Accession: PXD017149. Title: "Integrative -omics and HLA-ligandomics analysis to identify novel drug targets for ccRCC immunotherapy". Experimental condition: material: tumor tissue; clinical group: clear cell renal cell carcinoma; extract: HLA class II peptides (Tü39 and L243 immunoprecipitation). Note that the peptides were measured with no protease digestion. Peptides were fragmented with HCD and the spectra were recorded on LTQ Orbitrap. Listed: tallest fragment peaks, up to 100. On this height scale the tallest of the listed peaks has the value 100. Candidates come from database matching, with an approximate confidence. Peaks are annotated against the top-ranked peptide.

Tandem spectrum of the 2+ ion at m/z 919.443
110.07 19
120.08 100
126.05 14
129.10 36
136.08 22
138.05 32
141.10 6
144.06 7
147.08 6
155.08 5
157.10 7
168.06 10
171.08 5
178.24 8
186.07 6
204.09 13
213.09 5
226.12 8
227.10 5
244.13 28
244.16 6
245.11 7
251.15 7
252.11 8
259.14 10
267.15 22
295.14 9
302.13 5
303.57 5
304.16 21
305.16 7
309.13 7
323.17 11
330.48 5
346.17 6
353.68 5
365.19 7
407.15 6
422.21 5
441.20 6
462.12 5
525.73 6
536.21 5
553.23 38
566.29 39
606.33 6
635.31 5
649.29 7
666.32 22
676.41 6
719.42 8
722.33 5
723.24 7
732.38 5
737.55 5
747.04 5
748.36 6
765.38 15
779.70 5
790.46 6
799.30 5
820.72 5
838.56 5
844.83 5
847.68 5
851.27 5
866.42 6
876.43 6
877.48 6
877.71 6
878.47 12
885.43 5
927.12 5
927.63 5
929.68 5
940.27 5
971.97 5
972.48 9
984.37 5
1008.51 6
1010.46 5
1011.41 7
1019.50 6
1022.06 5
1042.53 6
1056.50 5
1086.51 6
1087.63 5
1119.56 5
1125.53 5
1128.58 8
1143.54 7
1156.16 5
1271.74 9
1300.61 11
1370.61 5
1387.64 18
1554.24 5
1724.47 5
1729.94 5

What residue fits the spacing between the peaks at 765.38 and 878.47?
gap=113.09; residue=leucine or isoleucine (L/I); residue mass=113.08

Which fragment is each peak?
110.07 -> H immonium | 120.08 -> F immonium | 129.10 -> a(2) | 136.08 -> Y immonium | 157.10 -> b(2) | 227.10 -> y(2)-H2O | 245.11 -> y(2) | 302.13 -> y(3) | 304.16 -> b(3) | 309.13 -> internal HNG | 365.19 -> internal LHN | 407.15 -> internal FSGD | 422.21 -> internal LHNG | 536.21 -> y(5)-NH3 | 553.23 -> y(5) | 649.29 -> y(6)-NH3 | 666.32 -> y(6) | 748.36 -> y(7)-NH3 | 765.38 -> y(7) | 878.47 -> y(8) | 1300.61 -> y(12) | 1370.61 -> y(13)-NH3 | 1387.64 -> y(13)

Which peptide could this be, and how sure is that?
GVFFSGDSYLVLHNGPE
How sure: confident
Apparently also in the isolation window: NGIIHALASPLLAPPQPQ (2+), giving 147.08 -> y(1) | 244.13 -> y(2) | 566.29 -> y(5) | 606.33 -> b(6) | 719.42 -> b(7) | 790.46 -> b(8) | 1087.63 -> b(11) | 1271.74 -> b(13)